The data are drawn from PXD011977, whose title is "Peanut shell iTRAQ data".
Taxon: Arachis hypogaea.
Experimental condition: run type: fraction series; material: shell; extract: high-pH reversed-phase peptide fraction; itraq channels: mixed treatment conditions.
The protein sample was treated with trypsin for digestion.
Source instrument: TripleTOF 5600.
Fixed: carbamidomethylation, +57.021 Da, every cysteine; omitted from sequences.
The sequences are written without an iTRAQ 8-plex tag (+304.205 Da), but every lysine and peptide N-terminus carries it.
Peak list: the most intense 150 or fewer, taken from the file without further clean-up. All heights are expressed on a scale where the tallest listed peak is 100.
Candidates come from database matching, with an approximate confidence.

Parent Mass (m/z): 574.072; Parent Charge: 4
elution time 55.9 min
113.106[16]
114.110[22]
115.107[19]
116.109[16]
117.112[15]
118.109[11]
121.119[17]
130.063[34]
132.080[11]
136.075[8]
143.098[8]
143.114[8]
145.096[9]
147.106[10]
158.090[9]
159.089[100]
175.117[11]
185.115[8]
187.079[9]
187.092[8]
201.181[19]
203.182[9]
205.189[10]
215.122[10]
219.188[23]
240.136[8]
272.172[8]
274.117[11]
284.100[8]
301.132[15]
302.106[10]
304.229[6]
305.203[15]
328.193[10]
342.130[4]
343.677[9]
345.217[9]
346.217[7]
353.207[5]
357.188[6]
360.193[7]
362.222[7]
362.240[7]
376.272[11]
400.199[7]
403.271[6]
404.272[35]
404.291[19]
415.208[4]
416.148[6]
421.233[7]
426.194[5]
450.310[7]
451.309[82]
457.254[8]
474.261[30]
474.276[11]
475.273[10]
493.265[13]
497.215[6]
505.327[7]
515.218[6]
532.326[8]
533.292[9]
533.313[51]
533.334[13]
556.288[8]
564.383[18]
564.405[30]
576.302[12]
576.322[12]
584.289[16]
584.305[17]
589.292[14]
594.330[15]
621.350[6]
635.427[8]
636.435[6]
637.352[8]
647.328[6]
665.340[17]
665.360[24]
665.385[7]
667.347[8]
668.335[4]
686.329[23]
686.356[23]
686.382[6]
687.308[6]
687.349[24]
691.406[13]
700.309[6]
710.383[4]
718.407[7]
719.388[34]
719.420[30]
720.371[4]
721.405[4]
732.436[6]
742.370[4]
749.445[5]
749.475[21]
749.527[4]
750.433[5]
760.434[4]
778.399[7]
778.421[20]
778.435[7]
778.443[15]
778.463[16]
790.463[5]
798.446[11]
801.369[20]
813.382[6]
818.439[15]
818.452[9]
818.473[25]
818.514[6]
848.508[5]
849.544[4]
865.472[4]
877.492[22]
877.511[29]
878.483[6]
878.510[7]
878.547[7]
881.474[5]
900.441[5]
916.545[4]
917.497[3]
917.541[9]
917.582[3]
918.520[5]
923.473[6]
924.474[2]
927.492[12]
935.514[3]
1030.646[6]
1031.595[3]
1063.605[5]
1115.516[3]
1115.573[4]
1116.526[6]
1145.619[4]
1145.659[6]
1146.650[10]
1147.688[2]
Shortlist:
#1 VEWVVLDWNVNAIK, probability 0.99
Modified residues: only the fixed ones | Calculated monoisotopic mass: 2292.3092 Da | Matched intensity: 34% | Backbone bonds with an ion: 10 of 13 | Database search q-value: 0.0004 | Observed mass: 2292.259 Da
Annotation: [(113.106, "tag reporter"), (114.110, "tag reporter"), (115.107, "tag reporter"), (116.109, "tag reporter"), (117.112, "tag reporter"), (118.109, "tag reporter"), (121.119, "tag reporter"), (159.089, "imm. W"), (305.203, "tag ion"), (376.272, "a1"), (404.272, "b1"), (416.148, "internal-DWN"), (451.309, "y1"), (505.327, "a2"), (515.218, "internal-DWNV"), (533.313, "b2"), (564.405, "y2"), (635.427, "y3"), (636.435, "y3+i"), (691.406, "a3"), (719.388, "b3"), (732.436, "y4-NH3"), (749.475, "y4"), (790.463, "a4"), (818.473, "b4"), (917.541, "b5"), (1145.619, "b7")]
Probable second peptide in the scan: GMTALVWLGSAVDPDEGIR (4+, m/z 573.54): y1 175.117, y3 345.217, y4 474.261, b2 493.265, b4 665.340, y6 686.329, b5 778.435, y7 801.369, b6 877.492, y11 1115.516